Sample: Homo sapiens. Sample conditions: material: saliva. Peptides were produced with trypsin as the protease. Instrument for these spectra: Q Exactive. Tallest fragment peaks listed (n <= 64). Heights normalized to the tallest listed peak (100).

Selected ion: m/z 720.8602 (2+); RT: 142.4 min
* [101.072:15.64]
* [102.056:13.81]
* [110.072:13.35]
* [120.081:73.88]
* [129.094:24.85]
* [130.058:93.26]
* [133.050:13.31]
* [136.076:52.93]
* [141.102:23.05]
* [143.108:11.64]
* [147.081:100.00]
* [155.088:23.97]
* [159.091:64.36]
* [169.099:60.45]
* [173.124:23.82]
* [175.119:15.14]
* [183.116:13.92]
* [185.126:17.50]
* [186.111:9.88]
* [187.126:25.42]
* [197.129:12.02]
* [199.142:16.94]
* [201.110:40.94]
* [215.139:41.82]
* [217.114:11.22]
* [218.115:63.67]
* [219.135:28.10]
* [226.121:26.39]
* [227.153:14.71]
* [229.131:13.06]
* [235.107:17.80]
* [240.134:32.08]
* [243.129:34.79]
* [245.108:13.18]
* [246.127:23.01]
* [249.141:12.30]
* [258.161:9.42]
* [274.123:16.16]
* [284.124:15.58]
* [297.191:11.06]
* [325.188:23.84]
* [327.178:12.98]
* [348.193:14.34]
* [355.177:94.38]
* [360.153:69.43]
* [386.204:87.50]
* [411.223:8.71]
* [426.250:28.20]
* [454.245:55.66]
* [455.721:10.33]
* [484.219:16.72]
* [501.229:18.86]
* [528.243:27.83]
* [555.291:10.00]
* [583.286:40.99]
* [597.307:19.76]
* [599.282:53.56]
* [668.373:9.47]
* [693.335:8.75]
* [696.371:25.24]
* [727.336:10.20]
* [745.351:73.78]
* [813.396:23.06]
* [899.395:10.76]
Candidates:
1) EIPAWVPFDPAAQ [very high]
Error: -1.9 ppm
Intensity explained: 48%
Bond coverage: 7 of 12
Organism: Homo sapiens
Precursor neutral mass: 1439.706 Da
Cleavage: one end was not made by the enzyme
Peaks accounted for: 101.072 -> imm(Q), 102.056 -> a1, 120.081 -> imm(F), 159.091 -> imm(W), 215.139 -> a2, 218.115 -> y2, 240.134 -> int PAA, 243.129 -> b2, 284.124 -> int DPA, 355.177 -> int PAW, 360.153 -> int PFD, 386.204 -> y4, 411.223 -> b4, 454.245 -> int PAWV, 501.229 -> y5, 528.243 -> int PFDPA, 597.307 -> b5, 599.282 -> int PFDPAA, 668.373 -> a6, 696.371 -> b6, 727.336 -> y7-H2O, 745.351 -> y7